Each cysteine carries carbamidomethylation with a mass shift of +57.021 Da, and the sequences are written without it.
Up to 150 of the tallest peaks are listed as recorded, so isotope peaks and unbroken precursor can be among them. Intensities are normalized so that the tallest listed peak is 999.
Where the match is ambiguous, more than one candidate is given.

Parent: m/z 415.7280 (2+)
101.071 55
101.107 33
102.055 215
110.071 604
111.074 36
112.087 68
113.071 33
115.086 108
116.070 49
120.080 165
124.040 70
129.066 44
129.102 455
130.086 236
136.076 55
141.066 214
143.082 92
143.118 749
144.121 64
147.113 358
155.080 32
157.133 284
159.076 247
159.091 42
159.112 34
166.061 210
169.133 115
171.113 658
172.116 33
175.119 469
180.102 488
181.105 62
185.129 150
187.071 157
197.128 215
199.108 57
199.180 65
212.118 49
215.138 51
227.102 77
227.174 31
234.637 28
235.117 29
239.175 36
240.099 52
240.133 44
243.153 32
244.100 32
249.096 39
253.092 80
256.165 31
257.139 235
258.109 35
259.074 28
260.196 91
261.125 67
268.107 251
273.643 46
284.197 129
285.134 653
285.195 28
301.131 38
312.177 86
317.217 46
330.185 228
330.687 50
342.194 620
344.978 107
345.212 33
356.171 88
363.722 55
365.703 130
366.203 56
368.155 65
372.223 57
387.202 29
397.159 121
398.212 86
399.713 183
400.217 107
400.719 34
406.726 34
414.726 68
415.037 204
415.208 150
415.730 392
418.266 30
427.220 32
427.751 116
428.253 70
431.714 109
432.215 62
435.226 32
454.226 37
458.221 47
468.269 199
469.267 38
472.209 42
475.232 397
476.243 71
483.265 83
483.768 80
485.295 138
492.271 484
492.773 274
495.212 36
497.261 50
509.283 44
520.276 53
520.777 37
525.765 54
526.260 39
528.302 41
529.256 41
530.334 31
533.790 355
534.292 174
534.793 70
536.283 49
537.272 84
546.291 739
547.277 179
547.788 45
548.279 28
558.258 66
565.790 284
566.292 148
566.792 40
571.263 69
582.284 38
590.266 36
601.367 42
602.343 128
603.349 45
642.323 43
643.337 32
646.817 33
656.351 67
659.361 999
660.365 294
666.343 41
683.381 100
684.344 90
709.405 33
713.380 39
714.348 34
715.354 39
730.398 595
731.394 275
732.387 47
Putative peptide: FHAGTGLK (prob. 99%)
Modified residues: none
Chemical formula: C38H59N11O10
Calculated mass: 829.4446 Da
Intensity explained: 22%
Cleavages seen: 7 of 7
Cleavage: one end was not made by the enzyme
Peak identities: 101.11 imm. K, 110.07 imm. H, 111.07 imm. H M+1, 120.08 imm. F, 129.10 y1-H2O, 130.09 y1-NH3, 147.11 y1, 257.14 a2, 260.20 y2, 285.13 b2, 317.22 y3, 342.19 y7++, 356.17 b3, 406.73 prec-H2O++, 415.73 prec++, 418.27 y4, 571.26 b6, 656.35 a7, 683.38 y7, 684.34 b7

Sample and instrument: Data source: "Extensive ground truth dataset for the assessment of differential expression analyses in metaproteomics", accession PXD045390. Digestion protease: trypsin. The fragmentation method was HCD, and the measurements were made on Orbitrap Exploris 480.